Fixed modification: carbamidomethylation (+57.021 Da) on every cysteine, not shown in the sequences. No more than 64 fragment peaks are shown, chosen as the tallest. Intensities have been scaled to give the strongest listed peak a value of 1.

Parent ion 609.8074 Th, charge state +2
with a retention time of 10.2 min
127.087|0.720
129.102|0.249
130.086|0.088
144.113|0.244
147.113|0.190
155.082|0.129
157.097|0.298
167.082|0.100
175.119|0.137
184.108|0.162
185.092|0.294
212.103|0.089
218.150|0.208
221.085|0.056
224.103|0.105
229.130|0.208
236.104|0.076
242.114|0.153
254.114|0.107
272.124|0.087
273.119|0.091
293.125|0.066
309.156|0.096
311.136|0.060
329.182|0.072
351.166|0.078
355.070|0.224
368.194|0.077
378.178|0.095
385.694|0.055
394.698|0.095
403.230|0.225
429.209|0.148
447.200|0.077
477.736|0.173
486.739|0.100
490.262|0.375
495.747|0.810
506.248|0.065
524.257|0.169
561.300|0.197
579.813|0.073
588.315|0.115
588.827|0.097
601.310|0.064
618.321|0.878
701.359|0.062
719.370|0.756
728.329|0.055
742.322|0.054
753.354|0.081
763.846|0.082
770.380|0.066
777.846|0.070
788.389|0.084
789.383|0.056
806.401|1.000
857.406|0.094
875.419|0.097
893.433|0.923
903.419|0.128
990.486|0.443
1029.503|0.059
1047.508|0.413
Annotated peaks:
806.401 y9
893.433 y10
618.321 y7
495.747 y11^2+
719.370 y8
127.087 internal GP-CO
990.486 y11
1047.508 y12
490.262 y5
157.097 internal PS-CO
185.092 internal PS
129.102 y1-H2O
144.113 a1
403.230 y4
229.130 b2
218.150 y2
561.300 y6
147.113 y1
524.257 y12^2+
242.114 internal GPS
155.082 internal GP
254.114 internal PSS-H2O
224.103 internal GPS-H2O
167.082 internal PS-H2O
486.739 y11-H2O^2+
875.419 y10-H2O
309.156 b3-NH3
394.698 y9-H2O^2+
273.119 internal SGQ
212.103 b2-NH3
130.086 y1-NH3
272.124 internal PSS
788.389 y9-H2O
329.182 y3-NH3
701.359 y8-H2O
1029.503 y12-H2O
Best hit: (+43.01)-KGPSSTGASGQAK
Posterior probability: 99%
PTMs: carbamylation on the N-terminus
Molecular formula: C48H83N17O20
Theoretical neutral mass: 1217.6000 Da
Mass error: +0.2 ppm
Explained intensity: 80%
Bonds covered: 11 of 12
Source protein: SAFB-like transcription modulator (SLTM, Q9NWH9)
Position in protein: 340-352
Taxon: Homo sapiens
Observed mass: 1217.600 Da
Stretches of unproven order: G10-Q11

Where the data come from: The biological material was derived from Homo sapiens. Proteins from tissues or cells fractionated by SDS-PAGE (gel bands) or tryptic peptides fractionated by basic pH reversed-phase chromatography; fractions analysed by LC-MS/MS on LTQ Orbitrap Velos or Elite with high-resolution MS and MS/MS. The peptides result from digestion with trypsin. The peptide ions were fragmented by HCD.